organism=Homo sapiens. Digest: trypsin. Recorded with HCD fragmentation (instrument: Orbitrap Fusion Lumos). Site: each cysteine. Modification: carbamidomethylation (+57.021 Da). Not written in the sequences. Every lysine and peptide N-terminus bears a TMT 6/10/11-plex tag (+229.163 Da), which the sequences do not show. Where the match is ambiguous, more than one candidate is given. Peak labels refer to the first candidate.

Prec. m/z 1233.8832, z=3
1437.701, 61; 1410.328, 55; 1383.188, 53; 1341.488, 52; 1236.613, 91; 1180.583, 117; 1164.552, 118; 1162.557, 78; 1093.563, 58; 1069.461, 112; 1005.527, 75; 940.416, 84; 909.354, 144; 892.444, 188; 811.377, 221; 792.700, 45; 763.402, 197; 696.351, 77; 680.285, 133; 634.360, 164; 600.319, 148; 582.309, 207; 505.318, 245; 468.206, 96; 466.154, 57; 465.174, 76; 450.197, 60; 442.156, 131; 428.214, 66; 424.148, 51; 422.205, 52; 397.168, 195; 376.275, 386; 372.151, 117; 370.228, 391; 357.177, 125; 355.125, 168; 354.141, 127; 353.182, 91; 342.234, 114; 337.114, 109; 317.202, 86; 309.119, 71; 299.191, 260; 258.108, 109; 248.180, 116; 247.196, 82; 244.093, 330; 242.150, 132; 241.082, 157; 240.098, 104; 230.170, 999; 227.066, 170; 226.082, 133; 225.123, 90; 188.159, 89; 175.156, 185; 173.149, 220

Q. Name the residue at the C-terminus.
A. Lysine, K.

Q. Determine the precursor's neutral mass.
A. Result 3698.628 Da; calc: (m/z − 1.00728) × 3.

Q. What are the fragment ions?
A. whole tag 230.17; int. AEG-18 240.10; int. AEG 258.11; int. ENQ-18 354.14; int. LQD 357.18; b2-98 370.23; int. ENQ 372.15; y1 376.28; b1 397.17; int. DQIA 428.21; int. PDGGD 442.16; b2-18 450.20; b2 468.21; y2 505.32; b4-98 582.31; y3 634.36; b4 680.29; b6-98 696.35; y4 763.40; b7-98 811.38; y5 892.44; b7 909.35; b8-98 940.42; y6 1005.53; b9-98 1069.46; y8-17 1162.56; y9 1236.61

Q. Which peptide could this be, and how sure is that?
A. S(+79.97)APDGGDEENQEQLQDQIAEGSSIEEEEK
Confidence: firm, 99%
Alternative assignments: n/a